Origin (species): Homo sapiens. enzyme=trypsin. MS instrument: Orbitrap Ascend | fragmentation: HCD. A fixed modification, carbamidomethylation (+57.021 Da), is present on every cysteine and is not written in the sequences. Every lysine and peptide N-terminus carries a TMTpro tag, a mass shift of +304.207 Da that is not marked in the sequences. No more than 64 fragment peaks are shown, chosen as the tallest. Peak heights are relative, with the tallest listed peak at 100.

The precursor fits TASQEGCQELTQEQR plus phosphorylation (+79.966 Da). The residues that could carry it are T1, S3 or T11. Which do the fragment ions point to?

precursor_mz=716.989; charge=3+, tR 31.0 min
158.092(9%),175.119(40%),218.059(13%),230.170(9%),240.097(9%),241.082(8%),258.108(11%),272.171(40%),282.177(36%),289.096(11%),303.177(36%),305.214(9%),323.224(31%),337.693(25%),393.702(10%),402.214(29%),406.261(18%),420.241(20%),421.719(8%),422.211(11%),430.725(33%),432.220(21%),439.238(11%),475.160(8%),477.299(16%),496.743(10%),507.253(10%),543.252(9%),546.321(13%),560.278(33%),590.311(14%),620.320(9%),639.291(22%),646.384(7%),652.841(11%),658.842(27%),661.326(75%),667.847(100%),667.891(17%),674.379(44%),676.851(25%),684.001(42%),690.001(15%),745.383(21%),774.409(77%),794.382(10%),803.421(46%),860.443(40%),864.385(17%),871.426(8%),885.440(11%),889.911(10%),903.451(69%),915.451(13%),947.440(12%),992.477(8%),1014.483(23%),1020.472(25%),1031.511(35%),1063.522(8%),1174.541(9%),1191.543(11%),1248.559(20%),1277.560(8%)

The peptide is TAS[+79.9663]QEGCQELTQEQR, with the modification on S3. Compatible with b1 at 406.261 and b2 at 477.299: S3. Not compatible: T1. Checked against y5 at 661.326, y6 at 774.409 and y7 at 903.451: S3 fits, no fit for T11.

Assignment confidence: firm
What each peak is: y1 at 175.119 | y2 at 303.177 | y3 at 432.220 | y4 at 560.278 | y5 at 661.326 | y6 at 774.409 | y7 at 903.451 | y8 at 1031.511 | y9 at 1191.543 | y10 at 1248.559 | b1 at 406.261 | b2 at 477.299 | y1-NH3 at 158.092 | y4-NH3 at 543.252 | y7-H2O at 885.440 | y8-NH3 at 1014.483 | y8-H2O^2 at 507.253 | b3-H3PO4 at 546.321 | b4-H3PO4 at 674.379 | b5-H3PO4 at 803.421 | b6-H3PO4 at 860.443 | b7-H3PO4 at 1020.472 | int GC at 218.059 | int QE-H2O at 240.097 | int QE at 258.108 | int CQ at 289.096 | int QEGC at 475.160 | tag ion at 305.214